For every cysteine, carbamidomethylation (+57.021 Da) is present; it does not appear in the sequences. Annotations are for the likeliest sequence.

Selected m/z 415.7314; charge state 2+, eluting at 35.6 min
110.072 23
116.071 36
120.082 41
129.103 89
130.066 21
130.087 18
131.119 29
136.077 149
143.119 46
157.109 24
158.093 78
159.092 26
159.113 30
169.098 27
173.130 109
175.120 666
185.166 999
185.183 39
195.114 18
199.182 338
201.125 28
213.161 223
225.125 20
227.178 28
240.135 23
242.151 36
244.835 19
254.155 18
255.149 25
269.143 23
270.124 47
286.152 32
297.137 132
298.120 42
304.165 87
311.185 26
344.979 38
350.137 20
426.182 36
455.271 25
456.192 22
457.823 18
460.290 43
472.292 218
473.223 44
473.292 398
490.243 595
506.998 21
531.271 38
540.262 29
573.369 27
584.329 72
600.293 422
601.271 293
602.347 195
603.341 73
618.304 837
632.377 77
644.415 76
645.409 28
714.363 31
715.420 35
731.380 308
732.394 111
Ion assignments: a2 = 185.17; y4 = 618.30; y1 = 175.12; y3 = 490.24; y4-H2O = 600.29; y4-NH3 = 601.27; b2 = 213.16; y2 = 304.17; y1-NH3 = 158.09; internal LQ = 242.15; y2-H2O = 286.15; y5-NH3 = 714.36; imm. W = 159.09; y1-H2O = 157.11
Putative IDs: {"VLQWER": 0.99}
Mods: none
Molecular formula: C38H59N11O10
Explained intensity: 56%

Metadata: Organism: Homo sapiens. Proteolysis was carried out with trypsin. Fragmentation was carried out by HCD.